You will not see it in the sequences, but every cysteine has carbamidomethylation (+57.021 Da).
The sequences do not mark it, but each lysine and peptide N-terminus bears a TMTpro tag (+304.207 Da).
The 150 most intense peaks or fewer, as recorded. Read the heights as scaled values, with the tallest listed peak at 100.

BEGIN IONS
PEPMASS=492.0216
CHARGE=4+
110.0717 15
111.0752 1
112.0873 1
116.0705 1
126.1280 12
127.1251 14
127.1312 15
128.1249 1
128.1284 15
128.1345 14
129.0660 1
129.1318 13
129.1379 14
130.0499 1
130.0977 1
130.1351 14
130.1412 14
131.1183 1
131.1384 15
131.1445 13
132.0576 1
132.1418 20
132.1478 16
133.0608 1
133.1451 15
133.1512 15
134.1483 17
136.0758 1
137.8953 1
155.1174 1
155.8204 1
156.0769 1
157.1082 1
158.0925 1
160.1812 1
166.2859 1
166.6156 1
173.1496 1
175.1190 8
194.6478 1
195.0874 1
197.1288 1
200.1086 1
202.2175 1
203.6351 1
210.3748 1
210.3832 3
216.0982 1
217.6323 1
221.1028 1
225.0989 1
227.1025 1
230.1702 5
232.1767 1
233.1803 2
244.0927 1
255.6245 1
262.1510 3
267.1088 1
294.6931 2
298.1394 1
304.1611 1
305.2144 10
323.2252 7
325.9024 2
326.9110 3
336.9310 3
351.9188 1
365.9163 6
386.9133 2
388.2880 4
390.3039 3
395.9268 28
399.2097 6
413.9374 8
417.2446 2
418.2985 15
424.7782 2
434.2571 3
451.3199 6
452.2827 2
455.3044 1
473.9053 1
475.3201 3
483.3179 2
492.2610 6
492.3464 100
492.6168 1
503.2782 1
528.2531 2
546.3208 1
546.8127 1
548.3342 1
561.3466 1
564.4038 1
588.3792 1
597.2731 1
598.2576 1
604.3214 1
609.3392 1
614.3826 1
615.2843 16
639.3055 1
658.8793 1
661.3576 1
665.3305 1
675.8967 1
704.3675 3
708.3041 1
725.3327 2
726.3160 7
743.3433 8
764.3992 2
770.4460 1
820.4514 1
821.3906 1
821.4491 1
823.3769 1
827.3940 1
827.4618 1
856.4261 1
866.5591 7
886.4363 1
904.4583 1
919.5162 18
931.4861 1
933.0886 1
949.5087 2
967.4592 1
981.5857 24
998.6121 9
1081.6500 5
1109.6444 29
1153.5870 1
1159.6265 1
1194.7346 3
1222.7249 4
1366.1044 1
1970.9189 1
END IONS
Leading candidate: EKDQLQSEHSR [0.99]
Elemental formula: C70[13C]14H139N21[15N]4O28
Calculated monoisotopic mass: 1964.0572 Da
Bonds covered: 10 of 10
From protein: Beta-taxilin (TXLNB, A0A9F2NPW8)
Organism: Python bivittatus
Observed mass: 1964.057 Da
Order not fixed by the main ion series: none
Peak assignments: imm(H) 110.0717, imm(H) iso1 111.0752, imm(R-NH3) 112.0873, reporter 126.1280, reporter 127.1251, reporter 127.1312, reporter 128.1249, reporter 128.1284, reporter 128.1345, reporter 129.1318, reporter 129.1379, reporter 130.1351, reporter 130.1412, reporter 131.1384, reporter 131.1445, reporter 132.1418, reporter 132.1478, reporter 133.1451, reporter 133.1512, reporter 134.1483, y1-H2O 157.1082, y1-NH3 158.0925, y1 175.1190, y3 2+ 200.1086, int QS 216.0982, int HS 225.0989, int DQ 244.0927, y4-H2O 2+ 255.6245, y2 262.1510, int EH 267.1088, whole tag 305.2144, y3 399.2097, b2-H2O 2+ 424.7782, b1 434.2571, y4 528.2531, b4-H2O 2+ 546.3208, b4-NH3 2+ 546.8127, int KD 548.3342, y5-H2O 597.2731, y5-NH3 598.2576, y5 615.2843, b6 2+ 675.8967, y6-H2O 725.3327, y6-NH3 726.3160, y6 743.3433, y7 856.4261, b2 866.5591, y8-NH3 967.4592, b3 981.5857, a4 1081.6500, b4 1109.6444, a5 1194.7346, b5 1222.7249

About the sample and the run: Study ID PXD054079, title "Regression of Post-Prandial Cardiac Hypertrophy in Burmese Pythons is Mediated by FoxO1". The analysed material came from Python bivittatus. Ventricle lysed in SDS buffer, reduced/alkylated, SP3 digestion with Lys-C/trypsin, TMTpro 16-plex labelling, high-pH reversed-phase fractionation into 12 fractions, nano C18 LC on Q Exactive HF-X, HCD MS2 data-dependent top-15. Sample details: material: heart ventricle tissue; mixed: pooled feeding timepoints (TMT multiplex). Digestion: trypsin. Recorded on Q Exactive HF-X. Fragment peaks have been charge-reduced to 1+ wherever their charge could be determined.